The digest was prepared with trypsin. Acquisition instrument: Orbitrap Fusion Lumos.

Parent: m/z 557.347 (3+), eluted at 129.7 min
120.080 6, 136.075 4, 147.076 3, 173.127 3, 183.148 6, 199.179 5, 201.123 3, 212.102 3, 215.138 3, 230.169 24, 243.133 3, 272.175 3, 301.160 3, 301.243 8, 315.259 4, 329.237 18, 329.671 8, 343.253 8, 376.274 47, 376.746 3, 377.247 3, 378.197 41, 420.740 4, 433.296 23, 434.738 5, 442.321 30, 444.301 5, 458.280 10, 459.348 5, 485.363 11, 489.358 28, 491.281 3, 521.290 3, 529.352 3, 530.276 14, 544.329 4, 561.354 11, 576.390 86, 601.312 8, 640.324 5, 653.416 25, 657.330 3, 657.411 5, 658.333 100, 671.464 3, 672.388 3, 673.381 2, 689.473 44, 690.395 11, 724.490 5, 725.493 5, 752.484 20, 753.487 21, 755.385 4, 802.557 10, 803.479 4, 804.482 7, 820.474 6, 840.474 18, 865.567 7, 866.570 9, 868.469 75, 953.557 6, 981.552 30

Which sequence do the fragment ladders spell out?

Precursor m/z 557.347, charge 3+, neutral mass 1669.019 Da.

y series read C-terminus first; origin at water plus a proton (19.018):
y1 376.274: +357.256 = K(+229.16)
y2 489.358: +113.084 = L/I
y3 576.390: +87.032 = S
y4 689.473: +113.083 = L/I
y5 802.557: +113.084 = L/I
What remains between the final y ion and the whole peptide (MH+)? 867.47 = an unread stretch

b ions read from the N-terminal end; the starting point is a proton (1.007):
b ion 530.276: +529.269 = maybe H + Y, or N + W, after taking off the terminal +229.16; order not shown
b ion 601.312: +71.036 = A
b ion 658.333: +57.021 = G
b ion 755.385: +97.052 = P
b ion 868.469: +113.084 = L/I
b ion 981.552: +113.083 = L/I

So far the sequence reads {529.269}AGPLLLSLK[TMT6plex], with masses in place of the unread parts. Read L as L or I.

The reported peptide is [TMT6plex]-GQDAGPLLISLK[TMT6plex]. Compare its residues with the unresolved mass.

- [TMT6plex]-GQD: calculated 529.270, observed 529.269
Calculated mass 1669.018 Da; observed 1669.019 Da.

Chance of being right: 0.99
Peak assignments: 376.274 is y1, 489.358 is y2, 576.390 is y3, 689.473 is y4, 802.557 is y5, 530.276 is b3, 601.312 is b4, 658.333 is b5, 755.385 is b6, 868.469 is b7, 981.552 is b8, 671.464 is y4-H2O, 640.324 is b5-H2O, 840.474 is a7, 953.557 is a8, 173.127 is int(IS-CO), 201.123 is int(IS), 230.169 is tag ion
Another precursor seems to contribute: [TMT6plex]-IVPNVLLEQGK[TMT6plex] (3+, m/z 556.69): 433.296 is y2, 442.321 is b2, 561.354 is y3, 653.416 is b4, 690.395 is y4, 752.484 is b5, 803.479 is y5, 865.567 is b6